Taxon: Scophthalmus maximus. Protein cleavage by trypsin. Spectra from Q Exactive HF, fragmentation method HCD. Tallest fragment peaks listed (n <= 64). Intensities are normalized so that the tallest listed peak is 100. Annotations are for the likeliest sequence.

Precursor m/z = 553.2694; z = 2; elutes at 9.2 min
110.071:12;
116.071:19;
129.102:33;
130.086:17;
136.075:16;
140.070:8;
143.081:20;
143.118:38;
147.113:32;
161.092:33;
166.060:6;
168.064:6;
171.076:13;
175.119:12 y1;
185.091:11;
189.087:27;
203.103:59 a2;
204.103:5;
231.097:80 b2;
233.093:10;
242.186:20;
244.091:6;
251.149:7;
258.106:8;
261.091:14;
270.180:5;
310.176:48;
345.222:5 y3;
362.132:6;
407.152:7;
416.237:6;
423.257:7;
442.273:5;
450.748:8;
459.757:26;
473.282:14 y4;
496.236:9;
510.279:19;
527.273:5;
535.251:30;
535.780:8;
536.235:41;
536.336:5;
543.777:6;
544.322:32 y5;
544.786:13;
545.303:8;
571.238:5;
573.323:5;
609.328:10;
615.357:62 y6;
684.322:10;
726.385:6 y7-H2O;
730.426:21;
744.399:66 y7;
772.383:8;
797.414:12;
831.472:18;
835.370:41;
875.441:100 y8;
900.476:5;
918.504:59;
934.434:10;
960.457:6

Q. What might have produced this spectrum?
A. TEMEAAQVAR
Confidence: very strong

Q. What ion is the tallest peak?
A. m/z 875.441 = y8; the last 8 residues (MEAAQVAR), charge 1+.

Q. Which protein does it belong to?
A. NADP-dependent oxidoreductase domain-containing protein (F2P81_006726, A0A6A4T8X8), residues 4 to 13 (not unique: other genes encoding it, 1).

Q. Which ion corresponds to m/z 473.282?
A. The peak at m/z 473.282 comes from y4, that is, the last 4 residues (QVAR), charge 1+.